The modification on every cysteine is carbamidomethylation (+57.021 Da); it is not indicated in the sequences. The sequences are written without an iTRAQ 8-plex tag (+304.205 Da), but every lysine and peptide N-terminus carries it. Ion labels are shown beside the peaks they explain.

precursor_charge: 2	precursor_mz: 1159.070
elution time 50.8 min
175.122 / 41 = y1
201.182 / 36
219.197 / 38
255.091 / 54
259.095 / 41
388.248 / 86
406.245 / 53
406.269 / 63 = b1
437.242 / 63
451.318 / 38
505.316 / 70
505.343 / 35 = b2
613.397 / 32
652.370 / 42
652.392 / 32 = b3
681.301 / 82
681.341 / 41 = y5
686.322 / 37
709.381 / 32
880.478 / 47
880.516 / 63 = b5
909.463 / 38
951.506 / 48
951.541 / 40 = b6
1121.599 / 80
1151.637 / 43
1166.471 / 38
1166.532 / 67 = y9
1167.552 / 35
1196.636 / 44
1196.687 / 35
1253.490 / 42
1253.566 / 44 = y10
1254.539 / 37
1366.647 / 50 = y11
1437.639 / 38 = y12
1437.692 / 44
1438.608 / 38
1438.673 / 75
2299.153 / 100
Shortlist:
- TVFIDALSPSWDEDYVR | fairly high, 90%
Modifications: only the fixed ones | Theoretical neutral mass: 2316.1581 Da | Matched intensity: 26% | Cleavages seen: 9 of 16 | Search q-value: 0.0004 | Precursor neutral mass: 2316.125 Da | Residues whose order the peaks leave open: I4-D5, P9-D12, E13-V16

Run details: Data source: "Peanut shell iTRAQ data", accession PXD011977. Origin (species): Arachis hypogaea. Conditions of this sample: run type: fraction series; material: shell; extract: high-pH reversed-phase peptide fraction; itraq channels: mixed treatment conditions. The proteins had been digested by trypsin. The measurements were made on TripleTOF 5600.